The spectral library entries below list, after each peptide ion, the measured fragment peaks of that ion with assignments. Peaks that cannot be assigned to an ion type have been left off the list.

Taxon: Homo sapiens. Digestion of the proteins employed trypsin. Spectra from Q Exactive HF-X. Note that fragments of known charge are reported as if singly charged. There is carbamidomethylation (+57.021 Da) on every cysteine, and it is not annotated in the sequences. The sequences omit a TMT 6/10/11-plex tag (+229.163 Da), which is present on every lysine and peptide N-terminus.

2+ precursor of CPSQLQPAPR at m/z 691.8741
101.071, Intensität 12 imm. Q
112.087, Intensität 6 imm. R-NH3
133.043, Intensität 4 imm. C(cam)
158.093, Intensität 7 y1-NH3
175.119, Intensität 22 y1
230.171, Intensität 100 tag ion
255.146, Intensität 48 y2-NH3
272.173, Intensität 13 y2
295.141, Intensität 4 int(PSQ-H2O)
313.151, Intensität 10 int(PSQ)
326.183, Intensität 4 y3-NH3
362.207, Intensität 56 a1
390.202, Intensität 57 b1
423.237, Intensität 9 y4-NH3
426.236, Intensität 7 int(PSQL)
440.263, Intensität 22 y4
554.296, Intensität 8 int(PSQLQ)
568.322, Intensität 4 y5
574.286, Intensität 7 b3
674.351, Intensität 5 a4
684.336, Intensität 4 b4-H2O
702.345, Intensität 30 b4
815.431, Intensität 9 b5
943.490, Intensität 9 b6
993.551, Intensität 18 y9
Confidence: very high

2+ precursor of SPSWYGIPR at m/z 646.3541
112.087, Intensität 8 imm. R-NH3
136.076, Intensität 25 imm. Y
158.093, Intensität 7 y1-NH3
159.092, Intensität 9 imm. W
175.120, Intensität 28 y1
230.171, Intensität 100 tag ion
255.146, Intensität 29 y2-NH3
272.173, Intensität 19 y2
289.208, Intensität 18 a1
317.203, Intensität 22 b1
353.162, Intensität 3 int(PSW-H2O)
371.172, Intensität 4 int(PSW)
442.279, Intensität 5 y4
501.289, Intensität 7 b3
591.257, Intensität 3 int(PSWYG)
605.342, Intensität 4 y5
659.373, Intensität 6 a4
687.369, Intensität 13 b4
704.342, Intensität 3 int(PSWYGI)
791.423, Intensität 3 y6
850.432, Intensität 6 b5
878.455, Intensität 7 y7
907.455, Intensität 27 b6
975.508, Intensität 22 y8
992.544, Intensität 5 a7
1020.540, Intensität 3 b7
1291.703, Intensität 49 parent
Confidence: very high